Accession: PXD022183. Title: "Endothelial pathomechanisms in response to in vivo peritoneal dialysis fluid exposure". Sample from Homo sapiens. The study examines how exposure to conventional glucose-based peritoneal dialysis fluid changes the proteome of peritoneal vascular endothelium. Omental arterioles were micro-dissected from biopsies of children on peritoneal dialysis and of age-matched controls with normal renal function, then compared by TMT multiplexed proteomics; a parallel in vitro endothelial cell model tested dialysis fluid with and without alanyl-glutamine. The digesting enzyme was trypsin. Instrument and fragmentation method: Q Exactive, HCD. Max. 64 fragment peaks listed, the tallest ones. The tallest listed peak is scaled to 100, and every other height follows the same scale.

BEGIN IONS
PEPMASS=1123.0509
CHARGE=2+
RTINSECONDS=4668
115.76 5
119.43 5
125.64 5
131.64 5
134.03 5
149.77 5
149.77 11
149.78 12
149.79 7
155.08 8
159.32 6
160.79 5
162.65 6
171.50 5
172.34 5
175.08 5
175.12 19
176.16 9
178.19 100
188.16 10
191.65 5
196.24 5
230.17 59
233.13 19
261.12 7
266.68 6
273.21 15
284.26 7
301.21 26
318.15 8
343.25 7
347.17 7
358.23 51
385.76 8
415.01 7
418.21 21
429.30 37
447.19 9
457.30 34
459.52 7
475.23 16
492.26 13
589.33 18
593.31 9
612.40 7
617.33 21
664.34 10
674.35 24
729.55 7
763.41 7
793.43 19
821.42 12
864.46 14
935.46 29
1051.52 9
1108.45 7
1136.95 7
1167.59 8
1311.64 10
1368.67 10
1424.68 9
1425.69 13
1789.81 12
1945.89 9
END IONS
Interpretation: [+229.1629]-AGVC[+57.0215]GFGGPYGETVATGPYR, 0.99
Mods: a TMT 6/10/11-plex tag on the N-terminus and carbamidomethylation on C4
Elemental formula: C97[13C]4H150N25[15N]O30S
Intensity explained: 60%
Bond coverage: 13 of 19
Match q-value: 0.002
Protein: Constitutive coactivator of PPAR-gamma-like protein 1 (FAM120A, Q9NZB2)
Protein positions: 889-908
Precursor neutral mass: 2244.087 Da
Cleavage: one end was not made by the enzyme
Peak assignments: 155.08 -> internal GP, 175.12 -> y1, 230.17 -> intact tag, 233.13 -> internal PY-CO, 261.12 -> internal PY, 273.21 -> a1, 301.21 -> b1, 318.15 -> internal GPY, 358.23 -> b2, 418.21 -> y3-NH3, 429.30 -> a3, 447.19 -> internal PYGE, 457.30 -> b3, 475.23 -> y4-NH3, 492.26 -> y4, 589.33 -> a4, 593.31 -> y5, 617.33 -> b4, 664.34 -> y6, 674.35 -> b5, 763.41 -> y7, 793.43 -> a6, 821.42 -> b6, 864.46 -> y8, 935.46 -> b8, 1424.68 -> y14, 1425.69 -> y14 iso1